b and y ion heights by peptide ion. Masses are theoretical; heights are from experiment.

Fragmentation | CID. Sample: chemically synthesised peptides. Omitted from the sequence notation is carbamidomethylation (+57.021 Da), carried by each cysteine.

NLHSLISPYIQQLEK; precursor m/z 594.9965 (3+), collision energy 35
276.155; 4% y2
365.193; 2% b3
379.724; 8% y6(2+)
383.216; 6% b7(2+)
389.239; 2% y3
431.743; 10% b8(2+)
509.782; 100% y8(2+)
513.274; 17% b9(2+)
517.298; 8% y4
553.298; 37% y9(2+)
565.309; 4% b5
569.816; 31% b10(2+)
633.846; 10% b11(2+)
645.357; 21% y5
678.393; 19% b6
697.875; 8% b12(2+)
754.417; 19% b13(2+)
758.441; 15% y6
765.425; 37% b7
818.938; 40% b14(2+)
921.504; 6% y7
1018.557; 8% y8
1025.542; 8% b9

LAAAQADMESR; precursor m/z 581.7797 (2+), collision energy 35
175.119; 4% y1
185.128; 15% b2
256.166; 27% b3
262.151; 17% y2
327.203; 24% b4
354.653; 1% y6(2+)
391.194; 12% y3
418.682; 14% y7(2+)
454.201; 9% y8(2+)
455.261; 34% b5
489.719; 63% y9(2+)
522.234; 21% y4
525.238; 12% y10(2+)
526.298; 24% b6
637.261; 64% y5
641.325; 9% b7
708.298; 100% y6
772.366; 9% b8
836.357; 80% y7
901.408; 17% b9
907.394; 39% y8
978.431; 53% y9
988.440; 5% b10
1049.468; 5% y10

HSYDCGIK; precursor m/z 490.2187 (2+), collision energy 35
147.113; 9% y1
225.098; 40% b2
260.197; 18% y2
317.218; 5% y3
332.113; 2% b5(2+)
360.624; 14% b6(2+)
388.162; 6% b3
417.166; 3% b7(2+)
477.249; 100% y4
503.188; 71% b4
592.276; 11% y5
663.219; 5% b5
720.241; 69% b6
755.339; 74% y6
833.325; 55% b7
842.371; 88% y7

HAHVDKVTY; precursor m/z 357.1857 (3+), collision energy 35
173.585; 18% b3(2+)
182.081; 84% y1
209.103; 29% b2
223.119; 7% b4(2+)
280.632; 27% b5(2+)
283.129; 22% y2
346.162; 58% b3
362.697; 4% y6(2+)
394.214; 47% b7(2+)
431.227; 16% y7(2+)
444.738; 100% b8(2+)
445.231; 42% b4
466.745; 16% y8(2+)
510.292; 20% y4
560.258; 9% b5
625.319; 56% y5
688.353; 4% b6
724.388; 9% y6

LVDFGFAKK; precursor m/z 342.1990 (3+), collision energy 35
213.160; 12% b2
328.187; 2% b3
349.205; 8% y6(2+)
406.719; 100% y7(2+)
456.253; 26% y8(2+)
550.335; 3% y5

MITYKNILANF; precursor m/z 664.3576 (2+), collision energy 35
245.132; 17% b2
280.129; 39% y2
346.180; 8% b3
351.166; 30% y3
464.250; 28% y4
489.278; 7% b8(2+)
491.771; 2% y8(2+)
509.243; 5% b4
524.797; 19% b9(2+)
542.295; 16% y9(2+)
577.334; 6% y5
581.818; 52% b10(2+)
598.837; 8% y10(2+)
637.338; 13% b5
691.377; 8% y6
751.381; 6% b6
819.472; 14% y7
864.465; 52% b7
977.549; 100% b8
982.536; 15% y8
1048.586; 99% b9
1083.583; 67% y9
1162.629; 7% b10
1196.667; 3% y10

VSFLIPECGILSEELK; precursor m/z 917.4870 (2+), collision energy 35
334.176; 2% b3
447.260; 8% b4
560.344; 19% b5
605.314; 3% y5
637.818; 5% y11(2+)
694.361; 3% y12(2+)
718.398; 2% y6
824.437; 2% y14(2+)
888.504; 2% y8
1048.534; 2% y9
1116.576; 2% b10
1229.660; 2% b11
1274.630; 100% y11
1387.714; 6% y12

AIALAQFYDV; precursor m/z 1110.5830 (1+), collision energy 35
369.250; 4% b4
396.177; 2% y3
440.287; 4% b5
543.245; 3% y4
568.345; 15% b6
671.304; 15% y5
715.414; 71% b7
742.341; 16% y6
855.425; 16% y7
878.477; 100% b8
926.462; 25% y8
993.504; 97% b9
1039.546; 16% y9

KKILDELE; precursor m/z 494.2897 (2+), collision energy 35
148.060; 25% y1
242.186; 2% b4(2+)
257.197; 6% b2
261.145; 29% y2
299.700; 4% b5(2+)
364.221; 4% b6(2+)
370.281; 17% b3
390.187; 9% y3
420.763; 57% b7(2+)
430.242; 3% y7(2+)
483.365; 31% b4
505.214; 5% y4
598.392; 41% b5
618.298; 8% y5
727.435; 53% b6
731.382; 8% y6
840.519; 100% b7
859.477; 16% y7

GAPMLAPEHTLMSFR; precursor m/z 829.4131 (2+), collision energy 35
357.159; 2% b4
409.219; 2% y3
470.243; 7% b5
540.260; 2% y4
541.280; 19% b6
559.787; 5% b11(2+)
594.795; 4% y10(2+)
651.337; 5% y11(2+)
653.344; 2% y5
754.392; 4% y6
765.384; 66% y13(2+)
767.376; 2% b8
800.902; 2% y14(2+)
891.451; 4% y7
904.435; 2% b9
1005.482; 1% b10
1020.493; 2% y8
1117.546; 100% y9
1118.566; 31% b11
1188.583; 33% y10
1249.607; 3% b12
1301.667; 6% y11
1432.708; 1% y12
1483.707; 1% b14

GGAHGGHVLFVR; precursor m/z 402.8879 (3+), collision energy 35
175.119; 5% y1
186.087; 2% b3
267.674; 2% y4(2+)
274.187; 27% y2
287.628; 39% b7(2+)
317.208; 9% y5(2+)
323.146; 81% b4
337.162; 71% b8(2+)
380.168; 14% b5
385.737; 7% y6(2+)
393.704; 11% b9(2+)
414.248; 2% y7(2+)
421.256; 67% y3
437.189; 2% b6
442.759; 25% y8(2+)
467.238; 4% b10(2+)
511.288; 32% y9(2+)
516.772; 2% b11(2+)
534.340; 100% y4
546.807; 6% y10(2+)
574.248; 42% b7
575.317; 13% y11(2+)
633.408; 18% y5
673.316; 6% b8

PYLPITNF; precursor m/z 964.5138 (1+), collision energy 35
374.207; 5% b3
381.177; 7% y3
471.260; 5% b4
494.261; 1% y4
584.344; 10% b5
591.314; 100% y5
685.392; 11% b6
704.398; 22% y6
799.435; 19% b7

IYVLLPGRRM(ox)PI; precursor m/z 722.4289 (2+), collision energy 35
229.155; 7% y2
277.155; 15% b2
376.223; 23% b3
421.737; 2% y7(2+)
456.787; 1% b8(2+)
478.279; 5% y8(2+)
489.307; 19% b4
532.291; 4% y4
534.821; 34% y9(2+)
584.355; 3% y10(2+)
602.391; 9% b5
608.355; 51% b10(2+)
656.882; 24% b11(2+)
665.887; 100% y11(2+)
688.392; 3% y5
699.444; 20% b6
745.414; 2% y6
842.466; 6% y7
912.567; 6% b8
955.551; 3% y8
1068.668; 4% b9
1215.703; 10% b10